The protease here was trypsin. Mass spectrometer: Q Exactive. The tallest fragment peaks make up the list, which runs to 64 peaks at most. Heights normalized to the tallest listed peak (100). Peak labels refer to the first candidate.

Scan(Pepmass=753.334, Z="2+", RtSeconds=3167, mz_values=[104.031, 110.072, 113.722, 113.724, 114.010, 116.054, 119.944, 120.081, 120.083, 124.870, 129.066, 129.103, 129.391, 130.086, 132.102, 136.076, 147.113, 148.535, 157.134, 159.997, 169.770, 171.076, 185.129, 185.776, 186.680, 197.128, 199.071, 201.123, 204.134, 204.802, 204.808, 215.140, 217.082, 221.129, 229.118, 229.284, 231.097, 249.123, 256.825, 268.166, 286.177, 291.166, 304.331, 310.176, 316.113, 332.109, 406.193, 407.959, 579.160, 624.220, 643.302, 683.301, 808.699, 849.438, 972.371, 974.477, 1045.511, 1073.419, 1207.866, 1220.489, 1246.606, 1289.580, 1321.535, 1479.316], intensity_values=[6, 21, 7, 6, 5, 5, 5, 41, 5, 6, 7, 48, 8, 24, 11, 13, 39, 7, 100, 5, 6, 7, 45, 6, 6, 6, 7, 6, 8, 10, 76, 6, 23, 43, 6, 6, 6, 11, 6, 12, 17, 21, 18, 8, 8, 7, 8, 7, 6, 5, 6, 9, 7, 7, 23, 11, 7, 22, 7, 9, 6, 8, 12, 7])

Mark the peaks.
147.11  y1
204.13  y2
291.17  y3
406.19  y4
683.30  y6
972.37  y8
1073.42  y9
1220.49  y10
1321.54  y11
185.13  b2
286.18  b3
129.10  y1-H2O
130.09  y1-NH3
268.17  b3-H2O
157.13  a2
197.13  internal-IT-H2O
215.14  internal-IT
221.13  internal-TF-CO
249.12  internal-TF
120.08  imm. F
136.08  imm. Y

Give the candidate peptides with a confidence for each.
AITFTC[+57.0215]ENYDSGK (0.99)

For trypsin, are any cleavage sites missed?
None present.

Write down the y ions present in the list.
y1, y2, y3, y4, y6, y8, y9, y10 and y11.

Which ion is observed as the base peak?
What appears at m/z 157.134 is a2, namely the first 2 residues (AI), charge 1+, minus CO.